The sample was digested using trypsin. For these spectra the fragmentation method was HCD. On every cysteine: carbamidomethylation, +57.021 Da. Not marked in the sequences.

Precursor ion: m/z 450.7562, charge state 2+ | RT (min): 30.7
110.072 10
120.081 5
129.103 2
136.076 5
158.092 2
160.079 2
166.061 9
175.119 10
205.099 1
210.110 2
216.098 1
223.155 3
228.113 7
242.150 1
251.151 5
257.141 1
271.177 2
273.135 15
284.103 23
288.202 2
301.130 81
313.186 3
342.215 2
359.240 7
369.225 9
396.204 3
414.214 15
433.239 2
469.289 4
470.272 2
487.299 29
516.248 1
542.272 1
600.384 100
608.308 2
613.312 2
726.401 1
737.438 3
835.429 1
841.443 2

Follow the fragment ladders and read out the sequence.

In neutral form, the 2+ precursor at m/z 450.7562 has a mass of 899.498 Da.

y series, read from the C-terminus, beginning at water plus a proton (19.018):
y1 175.119: +156.101 = R
y2 288.202: +113.083 = L/I
y3 359.240: +71.038 = A
y4 487.299: +128.059 = Q
y5 600.384: +113.085 = L/I
y6 737.438: +137.054 = H
Intact peptide (MH+) less the final y ion: 163.07 = Y

Take a proton (1.007) as the start and read the b series from the N-terminus:
b2 301.130: +300.123 = a gap consistent with H + Y, or N + W
b3 414.214: +113.084 = L/I
b4 542.272: +128.058 = Q
b5 613.312: +71.040 = A
b6 726.401: +113.089 = L/I
How far from the last b ion to MH+ minus water? 156.09 = R

Assigned peptide YHLQALR, theoretical mass 899.498 Da. Note that the steps do not separate L from I.

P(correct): 0.99
Assigned peaks: 175.119 (y1), 288.202 (y2), 359.240 (y3), 487.299 (y4), 600.384 (y5), 737.438 (y6), 369.225 (y6++), 301.130 (b2), 414.214 (b3), 542.272 (b4), 613.312 (b5), 726.401 (b6), 158.092 (y1-NH3), 271.177 (y2-NH3), 342.215 (y3-NH3), 469.289 (y4-H2O), 470.272 (y4-NH3), 396.204 (b3-H2O), 273.135 (a2), 223.155 (HL-CO internal), 242.150 (LQ internal), 251.151 (HL internal), 313.186 (LQA internal), 110.072 (imm H), 136.076 (imm Y)